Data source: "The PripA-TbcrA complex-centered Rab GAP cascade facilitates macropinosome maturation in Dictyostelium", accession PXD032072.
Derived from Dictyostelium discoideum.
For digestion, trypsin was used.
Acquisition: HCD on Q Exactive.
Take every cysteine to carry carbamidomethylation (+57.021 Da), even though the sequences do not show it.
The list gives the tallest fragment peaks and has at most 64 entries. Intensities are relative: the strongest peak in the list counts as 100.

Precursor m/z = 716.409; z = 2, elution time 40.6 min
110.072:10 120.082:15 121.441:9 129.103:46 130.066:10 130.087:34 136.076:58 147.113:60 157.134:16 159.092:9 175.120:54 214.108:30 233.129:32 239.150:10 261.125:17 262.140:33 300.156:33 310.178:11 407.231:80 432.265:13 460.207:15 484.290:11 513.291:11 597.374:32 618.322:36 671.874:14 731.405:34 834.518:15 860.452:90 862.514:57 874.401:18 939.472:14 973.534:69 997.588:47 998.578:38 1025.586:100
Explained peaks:
ion	m/z
y1 +K	147.113
y2 +Y	310.178
y3 +P	407.231
b4	484.290
b5 +L	597.374
b8 +PPA	862.514
b9 +Y	1025.586
b9^2	513.291
y1-18	129.103
y1-17	130.087
b2-17	239.150
a8	834.518
a9	997.588
Imm-Y	136.076
Best match: VRVELPPAYPYK
Conf.: 0.99
Molecular formula: C69H106N16O17 | Theoretical neutral mass: 1430.7922 Da | From protein: UBC core domain-containing protein (DDB_G0280091, Q54VW9) | Location: 51-62 | Species: Dictyostelium discoideum